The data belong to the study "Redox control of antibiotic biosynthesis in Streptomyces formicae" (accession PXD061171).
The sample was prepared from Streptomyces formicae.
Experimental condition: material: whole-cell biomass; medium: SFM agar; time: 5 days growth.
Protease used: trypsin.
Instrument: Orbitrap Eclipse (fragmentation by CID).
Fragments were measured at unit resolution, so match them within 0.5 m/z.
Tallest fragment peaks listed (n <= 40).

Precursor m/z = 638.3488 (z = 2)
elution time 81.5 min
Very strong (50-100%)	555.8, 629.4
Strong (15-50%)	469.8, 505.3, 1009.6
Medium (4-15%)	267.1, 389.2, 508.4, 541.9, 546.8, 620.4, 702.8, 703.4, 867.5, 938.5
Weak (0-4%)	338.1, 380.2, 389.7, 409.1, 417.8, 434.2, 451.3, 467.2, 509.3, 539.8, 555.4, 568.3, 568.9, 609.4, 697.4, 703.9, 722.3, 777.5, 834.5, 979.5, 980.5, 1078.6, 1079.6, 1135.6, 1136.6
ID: (+304.21)-TYGAGLAATF, 0.99
Modified residues: a TMTpro tag on the N-terminus; Calculated mass: 1274.6831 Da; Backbone bonds with an ion: 4 of 9; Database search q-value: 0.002; Observed mass: 1274.683 Da; Specificity: one end was not made by the enzyme; Residues the ladder does not order: T1-A4, G5-L6, T9-F10
Peak annotations:
y2: 267.1
y3: 338.1
y4: 409.1
precursor-H2O++: 629.4
b4: 697.4
b6: 867.5
b7: 938.5
b8: 1009.6